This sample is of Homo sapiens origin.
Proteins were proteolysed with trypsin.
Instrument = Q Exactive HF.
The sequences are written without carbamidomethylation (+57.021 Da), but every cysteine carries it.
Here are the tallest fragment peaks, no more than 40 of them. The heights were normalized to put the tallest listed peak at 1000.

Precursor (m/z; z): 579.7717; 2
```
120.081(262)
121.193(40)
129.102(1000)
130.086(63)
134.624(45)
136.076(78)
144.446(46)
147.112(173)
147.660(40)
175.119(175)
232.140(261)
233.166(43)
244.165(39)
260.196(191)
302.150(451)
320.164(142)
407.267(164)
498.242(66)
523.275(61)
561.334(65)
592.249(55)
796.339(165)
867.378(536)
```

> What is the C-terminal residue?
The residue is arginine (R).

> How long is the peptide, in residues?
It has 10 residues.

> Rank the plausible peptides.
YKAGFMNDGR (0.99)

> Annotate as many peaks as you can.
y(1) at 175.119; y(2) at 232.140; y(5) at 592.249; y(7) at 796.339; y(8) at 867.378; y(9) 2+ at 498.242; immonium F at 120.081; immonium Y at 136.076

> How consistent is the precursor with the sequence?
The deviation from the calculated m/z of 579.7717 is +0.1 ppm.

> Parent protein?
Aldehyde oxidase (AOX1, Q06278), residues 855 to 864.

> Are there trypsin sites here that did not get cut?
missed=1; after K2.

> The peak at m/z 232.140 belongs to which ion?
m/z 232.140 is y(2): the last 2 residues (GR), charge 1+.